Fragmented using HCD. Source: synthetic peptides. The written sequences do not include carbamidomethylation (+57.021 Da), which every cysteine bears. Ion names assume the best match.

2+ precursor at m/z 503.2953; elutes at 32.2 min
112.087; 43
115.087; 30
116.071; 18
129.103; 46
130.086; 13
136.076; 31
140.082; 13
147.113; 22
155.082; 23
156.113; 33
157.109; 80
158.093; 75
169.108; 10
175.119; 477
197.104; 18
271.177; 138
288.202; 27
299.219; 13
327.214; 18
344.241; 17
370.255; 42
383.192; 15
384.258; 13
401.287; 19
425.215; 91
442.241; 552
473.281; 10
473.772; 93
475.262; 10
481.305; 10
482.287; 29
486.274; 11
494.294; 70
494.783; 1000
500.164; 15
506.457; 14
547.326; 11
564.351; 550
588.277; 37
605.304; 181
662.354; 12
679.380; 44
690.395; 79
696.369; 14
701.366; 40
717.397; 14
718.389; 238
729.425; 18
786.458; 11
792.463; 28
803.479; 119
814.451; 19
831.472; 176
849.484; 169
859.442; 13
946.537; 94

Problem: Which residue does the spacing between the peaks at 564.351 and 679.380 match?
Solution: Between the peaks lies a gap of 115.029, matching aspartate (D), for which the residue mass is 115.027.

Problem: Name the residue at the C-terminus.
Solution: It is arginine (R).

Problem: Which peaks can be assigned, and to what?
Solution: precursor-NH3++ (494.783); b(4) (442.241); y(4) (564.351); y(1) (175.119); b(6) (718.389); b(5) (605.304); b(7) (831.472); y(7) (849.484); y(2)-NH3 (271.177); a(7) (803.479); b(4)-NH3 (425.215); y(1)-H2O (157.109); a(6) (690.395); y(1)-NH3 (158.093); precursor-H2O++ (494.294); y(5) (679.380); immonium R-NH3 (112.087); b(6)-NH3 (701.366); b(5)-NH3 (588.277); immonium Y (136.076); y(6) (792.463); y(2) (288.202); b(7)-NH3 (814.451); y(3) (401.287); b(2)-NH3 (197.104); b(3) (327.214); a(3) (299.219); y(3)-NH3 (384.258); y(5)-NH3 (662.354); y(4)-NH3 (547.326)

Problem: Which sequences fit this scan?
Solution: RGIDYILR
Chance of being right: 0.99
Close rivals: none close

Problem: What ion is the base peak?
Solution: The peak at m/z 494.783 is the ion precursor-NH3++, which here means the whole peptide after loss of ammonia.

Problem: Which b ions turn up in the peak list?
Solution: b3, b4, b5, b6 and b7.